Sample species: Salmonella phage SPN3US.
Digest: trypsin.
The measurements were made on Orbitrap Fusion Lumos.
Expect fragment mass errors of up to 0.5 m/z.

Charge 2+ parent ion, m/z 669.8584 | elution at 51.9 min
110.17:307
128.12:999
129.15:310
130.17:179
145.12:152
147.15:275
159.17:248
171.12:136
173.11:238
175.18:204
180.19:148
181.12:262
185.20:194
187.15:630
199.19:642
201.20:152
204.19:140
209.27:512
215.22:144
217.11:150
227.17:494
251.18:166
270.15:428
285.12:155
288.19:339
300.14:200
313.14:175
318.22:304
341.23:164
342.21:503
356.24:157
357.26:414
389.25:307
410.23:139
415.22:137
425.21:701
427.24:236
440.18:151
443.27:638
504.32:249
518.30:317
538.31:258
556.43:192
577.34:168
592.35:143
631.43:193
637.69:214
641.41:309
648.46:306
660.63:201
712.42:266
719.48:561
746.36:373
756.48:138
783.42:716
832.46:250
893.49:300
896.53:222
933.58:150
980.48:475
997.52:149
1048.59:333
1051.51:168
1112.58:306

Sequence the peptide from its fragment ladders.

Neutral precursor mass: 1337.702 Da, from m/z 669.8584 at charge 2+.

y series, C-terminal end first, starting from the mass of water plus a proton (19.018):
y1 147.15: +128.13 = K/Q
y3 357.26: +210.11 = a gap (could be L/I + P, in either order)
y4 504.32: +147.06 = a gap consistent with F, or M(+15.99)
y5 641.41: +137.09 = H
y6 712.42: +71.01 = A
y7 783.42: +71.00 = A
y8 896.53: +113.11 = L/I
y9 997.52: +100.99 = T
y10 1112.58: +115.06 = D
From: last y ion; to: whole peptide (MH+); difference: 226.13 = a gap (could be E + P, or L/I + L/I, in either order)

b series, N-terminal end first, starting from the mass of a proton (1.007):
b2 227.17: +226.16 = a gap (could be E + P, or L/I + L/I, in either order)
b3 342.21: +115.04 = D
b4 443.27: +101.06 = T
b5 556.43: +113.16 = L/I

That gives <gap 226.16>DTLAAH<gap 147.06><gap 210.11>(K/Q); these steps do not settle the rest. Read L as L or I.

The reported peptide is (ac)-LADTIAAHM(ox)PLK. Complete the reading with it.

226.16 = (ac)-LA (calculated 226.132)
147.06 = M(ox) (calculated 147.035)
210.11 = PL (calculated 210.137)
The whole peptide comes to 1337.701 Da, against 1337.702 measured.

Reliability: 90%
Peak identities: 110.17 [immonium H] | 128.12 [a1] | 147.15 [y1] | 199.19 [a2] | 227.17 [b2] | 342.21 [b3] | 357.26 [y3] | 415.22 [a4] | 425.21 [b4-H2O] | 443.27 [b4] | 504.32 [y4] | 538.31 [b5-H2O] | 556.43 [b5] | 592.35 [y11++] | 641.41 [y5] | 712.42 [y6] | 783.42 [y7] | 896.53 [y8] | 997.52 [y9] | 1051.51 [a10] | 1112.58 [y10]